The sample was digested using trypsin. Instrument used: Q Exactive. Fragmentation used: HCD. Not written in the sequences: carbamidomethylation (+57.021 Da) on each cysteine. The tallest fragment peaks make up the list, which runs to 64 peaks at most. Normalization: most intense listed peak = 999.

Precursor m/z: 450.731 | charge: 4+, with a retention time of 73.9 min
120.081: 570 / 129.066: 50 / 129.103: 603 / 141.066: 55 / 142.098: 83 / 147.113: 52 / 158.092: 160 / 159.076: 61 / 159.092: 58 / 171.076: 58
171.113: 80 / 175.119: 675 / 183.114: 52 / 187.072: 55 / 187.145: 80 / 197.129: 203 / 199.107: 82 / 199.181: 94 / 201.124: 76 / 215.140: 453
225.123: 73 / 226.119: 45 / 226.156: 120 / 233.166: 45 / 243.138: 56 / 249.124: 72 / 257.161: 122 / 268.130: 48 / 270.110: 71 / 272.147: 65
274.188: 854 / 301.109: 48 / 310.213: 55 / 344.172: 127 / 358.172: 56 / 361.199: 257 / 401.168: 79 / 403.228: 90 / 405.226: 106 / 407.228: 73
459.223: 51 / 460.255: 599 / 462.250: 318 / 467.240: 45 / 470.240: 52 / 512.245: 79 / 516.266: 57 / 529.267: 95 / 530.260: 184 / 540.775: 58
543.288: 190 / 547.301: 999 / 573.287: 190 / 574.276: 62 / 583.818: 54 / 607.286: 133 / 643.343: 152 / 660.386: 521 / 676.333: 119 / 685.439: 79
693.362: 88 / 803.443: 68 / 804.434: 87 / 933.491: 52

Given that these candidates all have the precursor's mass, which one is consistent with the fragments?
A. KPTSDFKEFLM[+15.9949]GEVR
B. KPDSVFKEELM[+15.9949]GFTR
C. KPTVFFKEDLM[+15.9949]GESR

Choice A, KPTSDFKEFLM[+15.9949]GEVR. Matches (b and y ions) = 11 for A, 2 for B and 2 for C.

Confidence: 99%
Labelled peaks: 120.081 is immonium F | 158.092 is y1-NH3 | 175.119 is y1 | 199.107 is b4-NH3^2+ | 226.156 is b2 | 257.161 is y2-NH3 | 274.188 is y2 | 401.168 is internal-PTSD | 403.228 is y3 | 460.255 is y4 | 467.240 is b8^2+ | 512.245 is b5-NH3 | 529.267 is b5 | 540.775 is b9^2+ | 543.288 is y5-CH4SO | 607.286 is y5 | 676.333 is b6 | 803.443 is y7-CH4SO | 804.434 is b7